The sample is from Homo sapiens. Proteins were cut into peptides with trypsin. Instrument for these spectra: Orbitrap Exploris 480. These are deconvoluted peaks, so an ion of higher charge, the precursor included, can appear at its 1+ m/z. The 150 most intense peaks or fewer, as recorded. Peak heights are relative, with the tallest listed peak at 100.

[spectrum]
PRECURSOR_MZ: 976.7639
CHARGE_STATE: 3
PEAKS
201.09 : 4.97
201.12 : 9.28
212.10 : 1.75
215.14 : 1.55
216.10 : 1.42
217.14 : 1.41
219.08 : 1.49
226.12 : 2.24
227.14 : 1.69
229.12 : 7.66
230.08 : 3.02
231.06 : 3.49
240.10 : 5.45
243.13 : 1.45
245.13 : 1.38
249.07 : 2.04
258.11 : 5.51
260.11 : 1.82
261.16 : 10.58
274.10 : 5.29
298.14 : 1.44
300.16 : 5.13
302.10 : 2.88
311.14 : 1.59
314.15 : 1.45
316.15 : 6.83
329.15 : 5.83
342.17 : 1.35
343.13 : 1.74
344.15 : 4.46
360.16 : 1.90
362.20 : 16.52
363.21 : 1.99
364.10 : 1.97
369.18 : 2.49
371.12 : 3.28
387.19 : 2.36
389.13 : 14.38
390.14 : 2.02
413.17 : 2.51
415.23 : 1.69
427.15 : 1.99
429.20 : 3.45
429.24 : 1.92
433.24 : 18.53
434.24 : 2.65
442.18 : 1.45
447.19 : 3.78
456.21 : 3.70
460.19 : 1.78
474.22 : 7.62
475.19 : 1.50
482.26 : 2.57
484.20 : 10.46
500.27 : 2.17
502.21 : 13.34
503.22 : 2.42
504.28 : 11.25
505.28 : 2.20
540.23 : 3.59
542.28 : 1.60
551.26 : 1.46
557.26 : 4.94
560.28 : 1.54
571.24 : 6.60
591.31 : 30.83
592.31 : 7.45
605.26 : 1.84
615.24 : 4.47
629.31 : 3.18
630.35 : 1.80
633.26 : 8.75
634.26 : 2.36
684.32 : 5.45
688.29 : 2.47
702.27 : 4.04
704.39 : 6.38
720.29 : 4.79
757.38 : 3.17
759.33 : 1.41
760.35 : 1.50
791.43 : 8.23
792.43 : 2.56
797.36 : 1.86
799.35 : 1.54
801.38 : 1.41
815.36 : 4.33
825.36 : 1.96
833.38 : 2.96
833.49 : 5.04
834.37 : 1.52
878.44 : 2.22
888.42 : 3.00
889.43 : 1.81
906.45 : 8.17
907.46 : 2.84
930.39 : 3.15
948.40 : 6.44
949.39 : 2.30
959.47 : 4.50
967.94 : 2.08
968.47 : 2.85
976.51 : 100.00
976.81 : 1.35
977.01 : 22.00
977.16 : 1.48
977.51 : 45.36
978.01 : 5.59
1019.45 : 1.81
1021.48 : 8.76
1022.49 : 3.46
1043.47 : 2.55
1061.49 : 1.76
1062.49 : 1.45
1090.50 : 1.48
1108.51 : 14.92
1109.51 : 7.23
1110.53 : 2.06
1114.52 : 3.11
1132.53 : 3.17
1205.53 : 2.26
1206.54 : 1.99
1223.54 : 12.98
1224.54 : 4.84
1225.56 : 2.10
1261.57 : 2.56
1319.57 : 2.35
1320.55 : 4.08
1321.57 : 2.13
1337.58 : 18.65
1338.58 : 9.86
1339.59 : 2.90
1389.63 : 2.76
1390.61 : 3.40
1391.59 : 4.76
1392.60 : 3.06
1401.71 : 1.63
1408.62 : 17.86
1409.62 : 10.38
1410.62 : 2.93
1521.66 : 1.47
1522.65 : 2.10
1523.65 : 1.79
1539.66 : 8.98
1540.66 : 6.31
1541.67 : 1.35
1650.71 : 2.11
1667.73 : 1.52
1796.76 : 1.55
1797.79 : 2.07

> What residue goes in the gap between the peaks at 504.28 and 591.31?
The distance between the peaks is 87.03, which fits the residue mass of serine (S), 87.03.

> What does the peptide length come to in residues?
28 residues long.

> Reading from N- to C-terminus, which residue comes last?
K = lysine.

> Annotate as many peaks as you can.
int. AE: 201.09
int. SI: 201.12
int. TN: 216.10
int. LM-CO: 217.14
int. MS: 219.08
int. DL: 229.12
int. ND: 230.08
int. DD: 231.06
int. EQ-H2O: 240.10
int. LM: 245.13
int. EQ: 258.11
int. QM: 260.11
y2+: 261.16
b3+: 274.10
int. SID-H2O: 298.14
int. DLA: 300.16
int. ADD: 302.10
int. AEQ-H2O: 311.14
int. SID: 316.15
int. AEQ: 329.15
int. DDL: 344.15
int. DLM: 360.16
y3+: 362.20
y3+ iso1: 363.21
b4-H2O+: 371.12
b4+: 389.13
b4+ iso1: 390.14
y4-H2O+: 415.23
int. DLAE: 429.20
int. SIDL: 429.24
y4+: 433.24
y4+ iso1: 434.24
int. DLMS: 447.19
int. AEQM: 460.19
a5+: 474.22
int. DDLM: 475.19
b5-H2O+: 484.20
b5+: 502.21
b5+ iso1: 503.22
y5+: 504.28
y5+ iso1: 505.28
y6+: 591.31
y6+ iso1: 592.31
a6+: 605.26
b6-H2O+: 615.24
b6+: 633.26
b6+ iso1: 634.26
b7-H2O+: 702.27
y7+: 704.39
b7+: 720.29
y8+: 791.43
y8+ iso1: 792.43
b8-H2O+: 815.36
y16-H2O++: 825.36
b8+: 833.38
b8+ iso1: 834.37
y9+: 906.45
y9+ iso1: 907.46
b9-H2O+: 930.39
b9+: 948.40
y10+: 1021.48
y10+ iso1: 1022.49
b10-H2O+: 1043.47
b10+: 1061.49
b10+ iso1: 1062.49
y11-H2O+: 1090.50
y11+: 1108.51
y11+ iso1: 1109.51
b11-H2O+: 1114.52
b11+: 1132.53
y12-H2O+: 1205.53
y12-H2O+ iso1: 1206.54
y12+: 1223.54
y12+ iso1: 1224.54
b12+: 1261.57
y13-H2O+: 1319.57
y13-NH3+: 1320.55
y13+: 1337.58
y13+ iso1: 1338.58
y13+ iso2: 1339.59
b13+: 1389.63
y14-H2O+: 1390.61
y14-NH3+: 1391.59
y14-NH3+ iso1: 1392.60
y14+: 1408.62
y14+ iso1: 1409.62
y14+ iso2: 1410.62
y15-NH3+: 1522.65
y15-NH3+ iso1: 1523.65
y15+: 1539.66
y15+ iso1: 1540.66
y15+ iso2: 1541.67
y16+: 1667.73
y17+: 1796.76

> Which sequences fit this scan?
SADDLMSIDLAEQMANDSDDSISAATNK, near certain, 99%

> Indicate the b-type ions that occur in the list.
b3, b4, b5, b6, b7, b8, b9, b10, b11, b12 and b13.